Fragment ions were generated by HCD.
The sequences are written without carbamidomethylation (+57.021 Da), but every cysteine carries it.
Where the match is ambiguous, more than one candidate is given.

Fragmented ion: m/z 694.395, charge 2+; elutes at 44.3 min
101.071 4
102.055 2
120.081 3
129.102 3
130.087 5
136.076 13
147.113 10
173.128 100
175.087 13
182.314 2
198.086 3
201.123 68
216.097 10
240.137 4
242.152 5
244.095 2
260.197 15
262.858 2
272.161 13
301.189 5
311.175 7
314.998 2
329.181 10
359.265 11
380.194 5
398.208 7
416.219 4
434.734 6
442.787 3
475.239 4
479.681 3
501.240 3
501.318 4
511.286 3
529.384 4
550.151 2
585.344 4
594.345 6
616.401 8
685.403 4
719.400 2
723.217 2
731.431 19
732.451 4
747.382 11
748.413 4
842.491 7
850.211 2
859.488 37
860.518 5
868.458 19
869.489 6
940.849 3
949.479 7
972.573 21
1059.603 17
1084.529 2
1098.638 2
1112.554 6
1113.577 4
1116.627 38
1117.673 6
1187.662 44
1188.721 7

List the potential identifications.
SLAGSLQDSGIVLK
Probability correct: 0.99
Alternatives: none found

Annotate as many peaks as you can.
173.128 (a_2+) | 201.123 (b_2+) | 1187.662 (y_12+) | 1116.627 (y_11+) | 859.488 (y_8+) | 972.573 (y_9+) | 731.431 (y_7+) | 1059.603 (y_10+) | 260.197 (y_2+) | 272.161 (b_3+) | 359.265 (y_3+) | 216.097 (AGS internal) | 147.113 (y_1+) | 329.181 (b_4+) | 616.401 (y_6+) | 311.175 (b_4-H2O+) | 242.152 (LQ internal) | 130.087 (y_1-NH3+) | 301.189 (a_4+) | 101.071 (imm Q) | 129.102 (y_1-H2O+) | 198.086 (AGS-H2O internal) | 511.286 (b_6-H2O+) | 244.095 (QD internal)

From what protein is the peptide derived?
Nesprin-1 (SYNE1, Q8NF91), residues 4820 to 4833.